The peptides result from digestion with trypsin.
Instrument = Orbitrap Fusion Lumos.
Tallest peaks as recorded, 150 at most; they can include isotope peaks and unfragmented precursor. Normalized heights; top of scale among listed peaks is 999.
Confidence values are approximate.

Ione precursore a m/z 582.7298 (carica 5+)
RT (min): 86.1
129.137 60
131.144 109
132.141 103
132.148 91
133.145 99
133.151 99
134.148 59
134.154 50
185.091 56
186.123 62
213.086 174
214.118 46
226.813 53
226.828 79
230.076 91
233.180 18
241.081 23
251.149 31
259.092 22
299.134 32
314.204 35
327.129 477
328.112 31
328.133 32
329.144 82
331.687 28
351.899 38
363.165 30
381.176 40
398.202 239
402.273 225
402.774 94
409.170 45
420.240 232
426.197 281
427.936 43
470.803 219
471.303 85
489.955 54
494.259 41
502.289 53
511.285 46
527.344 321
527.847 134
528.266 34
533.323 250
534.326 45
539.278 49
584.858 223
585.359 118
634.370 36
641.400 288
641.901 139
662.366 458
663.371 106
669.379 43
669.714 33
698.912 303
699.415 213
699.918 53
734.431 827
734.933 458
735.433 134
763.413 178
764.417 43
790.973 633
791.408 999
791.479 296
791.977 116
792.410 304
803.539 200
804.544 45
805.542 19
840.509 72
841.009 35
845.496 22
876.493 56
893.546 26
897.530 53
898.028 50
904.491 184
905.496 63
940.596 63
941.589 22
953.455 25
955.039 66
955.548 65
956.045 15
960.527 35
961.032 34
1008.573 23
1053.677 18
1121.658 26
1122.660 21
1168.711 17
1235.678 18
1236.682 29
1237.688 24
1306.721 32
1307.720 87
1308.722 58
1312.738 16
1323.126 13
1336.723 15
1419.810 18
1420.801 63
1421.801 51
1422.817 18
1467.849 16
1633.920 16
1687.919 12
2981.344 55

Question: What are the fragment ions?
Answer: 803.539 = y4, 402.273 = y4^2, 940.596 = y5, 470.803 = y5^2, 314.204 = y5^3, 1053.677 = y6, 527.344 = y6^2, 351.899 = y6^3, 1168.711 = y7, 584.858 = y7^2, 641.400 = y8^2, 427.936 = y8^3, 698.912 = y9^2, 1467.849 = y10, 734.431 = y10^2, 489.955 = y10^3, 790.973 = y11^2, 840.509 = y12^2, 897.530 = y13^2, 955.039 = y14^2, 669.379 = y15^3, 420.240 = b1, 533.323 = b2, 662.366 = b3, 791.408 = b4, 904.491 = b5, 1236.682 = y19-18^2, 634.370 = a3, 763.413 = a4, 876.493 = a5, 185.091 = internal PD-28, 186.123 = internal NV-28, 213.086 = internal PD, 214.118 = internal NV, 230.076 = internal DN, 241.081 = internal EE-18, 251.149 = internal IH, 259.092 = internal EE, 327.129 = internal PDN, 329.144 = internal DNV, 426.197 = internal PDNV, 539.278 = internal PDNVI, 129.137 = reporter ion, 131.144 = reporter ion, 132.141 = reporter ion, 132.148 = reporter ion, 133.145 = reporter ion, 133.151 = reporter ion, 134.148 = reporter ion, 134.154 = reporter ion, 328.133 = internal PDN M+1, 402.774 = y4^2 M+1, 471.303 = y5^2 M+1, 527.847 = y6^2 M+1, 534.326 = b2 M+1, 585.359 = y7^2 M+1, 641.901 = y8^2 M+1, 663.371 = b3 M+1, 669.714 = y15^3 M+1, 699.415 = y9^2 M+1, 699.918 = y9^2 M+2, 734.933 = y10^2 M+1, 735.433 = y10^2 M+2, 764.417 = a4 M+1, 791.479 = y11^2 M+1, 791.977 = y11^2 M+2, 792.410 = b4 M+1, 804.544 = y4 M+1, 805.542 = y4 M+2, 841.009 = y12^2 M+1, 898.028 = y13^2 M+1, 905.496 = b5 M+1, 955.548 = y14^2 M+1, 956.045 = y14^2 M+2

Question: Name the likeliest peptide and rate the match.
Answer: (tmtpro)-DLEEIPDNVIADLDIHPVK(tmtpro)R [99%]

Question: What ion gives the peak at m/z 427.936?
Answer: m/z 427.936 is assigned as y8^3, that is, the last 8 residues (LDIHPVKR), charge 3+.

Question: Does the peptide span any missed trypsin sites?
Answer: 1; cleavage was missed after K19.

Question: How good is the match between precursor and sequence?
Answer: The calculated m/z comes out at 582.7304, for an error of -1.0 ppm.

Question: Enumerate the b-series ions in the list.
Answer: b1, b2, b3, b4 and b5.